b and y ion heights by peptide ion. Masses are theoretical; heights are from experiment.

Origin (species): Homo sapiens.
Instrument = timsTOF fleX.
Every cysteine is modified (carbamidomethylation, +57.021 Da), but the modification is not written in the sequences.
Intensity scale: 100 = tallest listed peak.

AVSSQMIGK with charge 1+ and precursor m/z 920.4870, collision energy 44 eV
448.259 ... 100 "y(4)"
473.235 ... 66 "b(5)"
604.276 ... 92 "b(6)"
663.349 ... 83 "y(6)"
717.360 ... 92 "b(7)"
750.381 ... 85 "y(7)"
774.381 ... 100 "b(8)"

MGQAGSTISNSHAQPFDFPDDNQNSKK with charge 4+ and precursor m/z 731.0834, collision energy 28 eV
317.128 ... 81 "b(3)"
388.165 ... 86 "b(4)"
445.186 ... 47 "b(5)"
523.249 ... 100 "y(9)(2+)"
532.218 ... 66 "b(6)"
596.783 ... 70 "y(10)(2+)"
633.266 ... 26 "b(7)"
685.810 ... 8 "b(14)(2+)"
718.384 ... 19 "y(6)"
727.831 ... 89 "y(12)(2+)"
746.350 ... 8 "b(8)"
807.870 ... 42 "b(16)(2+)"
840.387 ... 60 "y(14)(2+)"
865.384 ... 78 "b(17)(2+)"
875.905 ... 43 "y(15)(2+)"
948.438 ... 28 "y(8)"
1044.958 ... 57 "b(20)(2+)"
1045.491 ... 50 "y(9)"
1088.488 ... 41 "y(19)(2+)"
1267.581 ... 71 "y(23)(2+)"

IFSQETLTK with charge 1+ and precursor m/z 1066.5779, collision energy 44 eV
462.292 ... 69 "y(4)"
605.293 ... 44 "b(5)"
706.341 ... 70 "b(6)"
806.425 ... 100 "y(7)"
819.425 ... 51 "b(7)"

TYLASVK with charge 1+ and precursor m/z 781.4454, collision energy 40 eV
246.181 ... 36 "y(2)"
265.118 ... 50 "b(2)"
333.213 ... 54 "y(3)"
378.202 ... 100 "b(3)"
404.250 ... 46 "y(4)"
449.239 ... 100 "b(4)"
517.334 ... 92 "y(5)"
536.271 ... 71 "b(5)"
635.340 ... 61 "b(6)"
680.398 ... 7 "y(6)"

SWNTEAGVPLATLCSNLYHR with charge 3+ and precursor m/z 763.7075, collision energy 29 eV
274.119 ... 54 "b(2)"
388.162 ... 48 "b(3)"
475.241 ... 11 "y(3)"
489.209 ... 64 "b(4)"
617.803 ... 45 "y(10)(2+)"
618.252 ... 40 "b(5)"
689.289 ... 63 "b(6)"
702.368 ... 22 "y(5)"
722.872 ... 63 "y(12)(2+)"
746.310 ... 9 "b(7)"
772.406 ... 39 "y(13)(2+)"
789.400 ... 32 "y(6)"
800.917 ... 71 "y(14)(2+)"
836.435 ... 82 "y(15)(2+)"
845.379 ... 16 "b(8)"
900.957 ... 100 "y(16)(2+)"
949.431 ... 25 "y(7)"
951.481 ... 56 "y(17)(2+)"
1008.502 ... 61 "y(18)(2+)"
1062.515 ... 32 "y(8)"
1163.563 ... 46 "y(9)"
1234.600 ... 21 "y(10)"
1444.737 ... 10 "y(12)"

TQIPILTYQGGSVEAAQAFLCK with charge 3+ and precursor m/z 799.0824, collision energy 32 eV
230.114 ... 35 "b(2)"
307.143 ... 48 "y(2)"
343.198 ... 59 "b(3)"
383.699 ... 80 "y(6)(2+)"
420.228 ... 32 "y(3)"
519.258 ... 100 "y(9)(2+)"
553.334 ... 89 "b(5)"
567.296 ... 95 "y(4)"
638.333 ... 7 "y(5)"
666.419 ... 46 "b(6)"
669.330 ... 36 "y(13)(2+)"
766.392 ... 8 "y(6)"
767.466 ... 43 "b(7)"
814.891 ... 44 "y(15)(2+)"
837.429 ... 39 "y(7)"
908.466 ... 56 "y(8)"
930.529 ... 28 "b(8)"
1027.025 ... 52 "y(19)(2+)"
1037.508 ... 8 "y(9)"
1058.588 ... 56 "b(9)"
1083.567 ... 36 "y(20)(2+)"
1136.577 ... 35 "y(10)"
1172.631 ... 39 "b(11)"
1259.663 ... 53 "b(12)"
1337.652 ... 36 "y(13)"
1358.731 ... 26 "b(13)"

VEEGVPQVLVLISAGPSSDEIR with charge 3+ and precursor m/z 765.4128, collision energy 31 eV
358.161 ... 23 "b(3)"
402.198 ... 51 "y(7)(2+)"
415.182 ... 38 "b(4)"
417.246 ... 32 "y(3)"
466.228 ... 47 "y(9)(2+)"
514.251 ... 92 "b(5)"
532.273 ... 24 "y(4)"
566.286 ... 48 "y(11)(2+)"
611.304 ... 46 "b(6)"
619.305 ... 29 "y(5)"
622.828 ... 61 "y(12)(2+)"
672.362 ... 11 "y(13)(2+)"
706.337 ... 26 "y(6)"
728.904 ... 16 "y(14)(2+)"
739.362 ... 4 "b(7)"
778.438 ... 25 "y(15)(2+)"
803.389 ... 100 "y(7)"
838.430 ... 19 "b(8)"
842.467 ... 63 "y(16)(2+)"
860.411 ... 47 "y(8)"
890.994 ... 85 "y(17)(2+)"
931.448 ... 47 "y(9)"
951.515 ... 19 "b(9)"
1018.480 ... 35 "y(10)"
1033.560 ... 22 "y(20)(2+)"
1050.583 ... 25 "b(10)"
1131.564 ... 24 "y(11)"
1163.667 ... 15 "b(11)"
1244.648 ... 24 "y(12)"
1276.751 ... 11 "b(12)"
1343.717 ... 21 "y(13)"
1491.842 ... 24 "b(15)"

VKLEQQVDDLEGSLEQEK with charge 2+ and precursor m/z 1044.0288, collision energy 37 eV
533.257 ... 87 "y(4)"
646.341 ... 81 "y(5)"
726.414 ... 72 "b(6)"
1032.521 ... 19 "y(9)"
1147.548 ... 100 "y(10)"
1297.663 ... 55 "b(11)"

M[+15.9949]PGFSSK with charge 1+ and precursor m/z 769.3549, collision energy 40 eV
234.145 ... 100 "y(2)"
302.117 ... 75 "b(3)"
468.245 ... 69 "y(4)"
536.217 ... 65 "b(5)"
623.249 ... 74 "b(6)"

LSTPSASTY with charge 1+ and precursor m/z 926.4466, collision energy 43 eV
557.293 ... 52 "b(6)"
625.283 ... 74 "y(6)"
644.325 ... 54 "b(7)"
726.330 ... 100 "y(7)"
745.373 ... 33 "b(8)"

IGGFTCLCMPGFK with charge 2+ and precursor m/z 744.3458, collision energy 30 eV
448.255 ... 33 "y(4)"
579.296 ... 51 "y(5)"
739.327 ... 100 "y(6)"
749.365 ... 36 "b(7)"
852.411 ... 62 "y(7)"
1113.489 ... 42 "y(9)"
1374.600 ... 34 "y(12)"

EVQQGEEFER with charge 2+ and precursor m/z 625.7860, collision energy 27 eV
304.162 ... 94 "y(2)"
357.177 ... 36 "b(3)"
451.230 ... 73 "y(3)"
580.273 ... 98 "y(4)"
709.315 ... 62 "y(5)"
766.337 ... 97 "y(6)"
894.395 ... 100 "y(7)"
1022.454 ... 92 "y(8)"
1121.522 ... 49 "y(9)"